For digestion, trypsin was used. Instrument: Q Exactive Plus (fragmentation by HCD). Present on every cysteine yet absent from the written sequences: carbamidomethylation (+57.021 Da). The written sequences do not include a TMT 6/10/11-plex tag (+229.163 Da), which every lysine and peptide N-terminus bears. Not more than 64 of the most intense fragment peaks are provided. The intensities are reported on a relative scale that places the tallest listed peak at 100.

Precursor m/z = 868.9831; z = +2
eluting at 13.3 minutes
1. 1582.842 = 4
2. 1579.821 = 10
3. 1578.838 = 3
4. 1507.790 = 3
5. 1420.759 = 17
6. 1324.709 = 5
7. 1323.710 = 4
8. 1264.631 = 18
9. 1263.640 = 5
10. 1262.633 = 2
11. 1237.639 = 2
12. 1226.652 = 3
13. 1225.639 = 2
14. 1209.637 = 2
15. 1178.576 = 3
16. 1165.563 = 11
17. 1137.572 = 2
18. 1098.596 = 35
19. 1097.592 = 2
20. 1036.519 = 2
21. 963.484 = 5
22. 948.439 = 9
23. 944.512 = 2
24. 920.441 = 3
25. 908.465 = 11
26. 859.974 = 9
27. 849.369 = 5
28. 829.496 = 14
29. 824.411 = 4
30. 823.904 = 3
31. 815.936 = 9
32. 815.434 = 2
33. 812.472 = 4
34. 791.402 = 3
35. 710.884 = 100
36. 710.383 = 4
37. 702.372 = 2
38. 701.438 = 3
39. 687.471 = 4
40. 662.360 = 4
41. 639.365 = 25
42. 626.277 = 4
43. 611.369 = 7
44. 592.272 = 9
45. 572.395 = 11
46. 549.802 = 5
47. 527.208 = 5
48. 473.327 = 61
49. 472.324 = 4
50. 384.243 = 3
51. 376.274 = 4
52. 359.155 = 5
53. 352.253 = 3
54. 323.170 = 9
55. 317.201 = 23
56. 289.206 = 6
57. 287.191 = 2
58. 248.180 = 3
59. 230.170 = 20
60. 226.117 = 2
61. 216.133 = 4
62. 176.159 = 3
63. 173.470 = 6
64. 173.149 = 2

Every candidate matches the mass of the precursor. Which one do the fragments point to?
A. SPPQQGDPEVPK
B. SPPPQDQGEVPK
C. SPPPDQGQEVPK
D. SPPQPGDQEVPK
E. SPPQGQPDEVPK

Option D, SPPQPGDQEVPK.

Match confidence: high
Peaks accounted for: y1 = 376.274, y2 = 473.327, y3 = 572.395, y4 = 701.438, y5 = 829.496, y8 = 1098.596, y8²⁺ = 549.802, y9 = 1226.652, y10 = 1323.710, y10²⁺ = 662.360, y11 = 1420.759, y11²⁺ = 710.884, b1 = 317.201, b4 = 639.365, b7 = 908.465, b8 = 1036.519, b9 = 1165.563, b10 = 1264.631, y5-NH3 = 812.472, y9-NH3 = 1209.637, y11-NH3²⁺ = 702.372, a1 = 289.206, a4 = 611.369, a9 = 1137.572, parent-H2O²⁺ = 859.974, int. PQ = 226.117, int. PPQ = 323.170, int. PGDQE = 527.208, int. PPQPGD = 592.272, int. PGDQEV = 626.277, cleaved tag = 230.170, y10 13C = 1324.709